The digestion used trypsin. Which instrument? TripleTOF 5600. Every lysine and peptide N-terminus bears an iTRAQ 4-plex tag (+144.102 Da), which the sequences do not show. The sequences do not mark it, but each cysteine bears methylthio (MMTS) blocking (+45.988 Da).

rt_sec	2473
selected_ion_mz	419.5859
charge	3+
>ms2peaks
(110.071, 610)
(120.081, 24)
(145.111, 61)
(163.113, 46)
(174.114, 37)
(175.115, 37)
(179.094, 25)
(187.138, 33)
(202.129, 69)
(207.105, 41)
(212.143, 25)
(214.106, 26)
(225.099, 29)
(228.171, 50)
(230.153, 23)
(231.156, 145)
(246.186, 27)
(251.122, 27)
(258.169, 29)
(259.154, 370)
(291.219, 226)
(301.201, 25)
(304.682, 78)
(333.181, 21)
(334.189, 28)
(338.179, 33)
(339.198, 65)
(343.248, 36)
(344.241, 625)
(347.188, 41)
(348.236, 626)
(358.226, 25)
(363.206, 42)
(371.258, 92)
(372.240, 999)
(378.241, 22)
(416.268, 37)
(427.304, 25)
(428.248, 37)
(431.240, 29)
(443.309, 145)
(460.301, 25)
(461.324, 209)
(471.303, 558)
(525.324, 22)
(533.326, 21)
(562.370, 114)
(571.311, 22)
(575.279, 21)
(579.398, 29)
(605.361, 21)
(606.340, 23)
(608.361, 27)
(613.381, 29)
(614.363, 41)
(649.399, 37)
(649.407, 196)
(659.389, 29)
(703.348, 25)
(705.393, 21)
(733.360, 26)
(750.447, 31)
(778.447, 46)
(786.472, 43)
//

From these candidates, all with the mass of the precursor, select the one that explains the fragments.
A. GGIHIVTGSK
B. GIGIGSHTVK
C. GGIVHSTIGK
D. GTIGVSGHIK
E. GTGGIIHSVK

Chosen: C (GGIVHSTIGK).

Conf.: very strong, 99%
Annotated peaks:
y1	291.219
y2	348.236
y3	461.324
y4	562.370
y5	649.399
y6	786.472
b1	202.129
b2	259.154
b3	372.240
b4	471.303
b5	608.361
b5^2+	304.682
y3-H2O	443.309
b6-H2O^2+	339.198
b7-H2O	778.447
a2	231.156
a3	344.241
internal-HS	225.099
immonium H	110.071
tag ion	145.111